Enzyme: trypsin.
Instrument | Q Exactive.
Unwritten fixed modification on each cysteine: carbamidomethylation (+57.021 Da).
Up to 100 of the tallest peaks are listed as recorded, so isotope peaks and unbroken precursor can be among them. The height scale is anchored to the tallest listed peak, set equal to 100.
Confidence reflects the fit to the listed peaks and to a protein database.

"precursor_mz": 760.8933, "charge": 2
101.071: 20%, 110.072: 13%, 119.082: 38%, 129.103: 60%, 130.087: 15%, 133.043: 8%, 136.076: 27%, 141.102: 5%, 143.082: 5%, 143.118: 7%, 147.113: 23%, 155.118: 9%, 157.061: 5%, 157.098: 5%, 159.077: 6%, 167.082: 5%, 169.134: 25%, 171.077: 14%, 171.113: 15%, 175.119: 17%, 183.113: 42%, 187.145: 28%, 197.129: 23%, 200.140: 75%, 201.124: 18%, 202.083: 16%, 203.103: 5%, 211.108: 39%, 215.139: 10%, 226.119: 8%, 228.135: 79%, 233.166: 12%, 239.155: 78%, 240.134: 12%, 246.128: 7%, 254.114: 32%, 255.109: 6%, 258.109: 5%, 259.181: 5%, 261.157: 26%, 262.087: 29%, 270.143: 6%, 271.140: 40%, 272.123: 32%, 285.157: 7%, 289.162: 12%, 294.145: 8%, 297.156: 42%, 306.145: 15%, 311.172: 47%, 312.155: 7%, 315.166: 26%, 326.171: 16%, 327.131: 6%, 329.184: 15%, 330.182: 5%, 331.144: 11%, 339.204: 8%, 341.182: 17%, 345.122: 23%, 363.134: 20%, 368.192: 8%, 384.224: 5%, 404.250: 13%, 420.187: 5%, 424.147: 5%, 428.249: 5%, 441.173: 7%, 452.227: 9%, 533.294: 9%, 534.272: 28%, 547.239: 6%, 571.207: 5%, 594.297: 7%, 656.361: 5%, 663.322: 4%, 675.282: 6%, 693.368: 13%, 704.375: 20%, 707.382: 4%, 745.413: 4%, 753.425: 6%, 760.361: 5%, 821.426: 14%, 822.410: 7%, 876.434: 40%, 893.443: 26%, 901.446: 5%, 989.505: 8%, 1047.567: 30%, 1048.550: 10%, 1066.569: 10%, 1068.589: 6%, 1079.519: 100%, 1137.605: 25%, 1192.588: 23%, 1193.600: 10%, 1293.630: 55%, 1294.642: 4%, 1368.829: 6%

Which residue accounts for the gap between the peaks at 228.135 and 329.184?
Difference 101.049, in line with threonine (T) (residue mass 101.048).

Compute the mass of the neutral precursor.
1519.772 Da, obtained as 2 × (m/z − 1.00728).

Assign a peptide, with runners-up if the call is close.
NLTIGEAEQLYGGR, high

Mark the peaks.
| m/z | ion |
|---|---|
| 101.071 | immonium Q |
| 136.076 | immonium Y |
| 175.119 | y1 |
| 200.140 | a2 |
| 211.108 | b2-NH3 |
| 228.135 | b2 |
| 258.109 | GEA internal |
| 289.162 | y3 |
| 311.172 | b3-H2O |
| 312.155 | b3-NH3 |
| 329.184 | b3 |
| 452.227 | y4 |
| 693.368 | y6 |
| 822.410 | y7 |
| 876.434 | y8-NH3 |
| 893.443 | y8 |
| 1079.519 | y10 |
| 1192.588 | y11 |
| 1193.600 | y11 iso1 |
| 1293.630 | y12 |
| 1294.642 | y12 iso1 |
Likely also present: VGNIAGSYILEGTVK (2+), giving y1 147.113, b2 157.098, b3 271.140, b4 384.224, y4 404.250, y5 533.294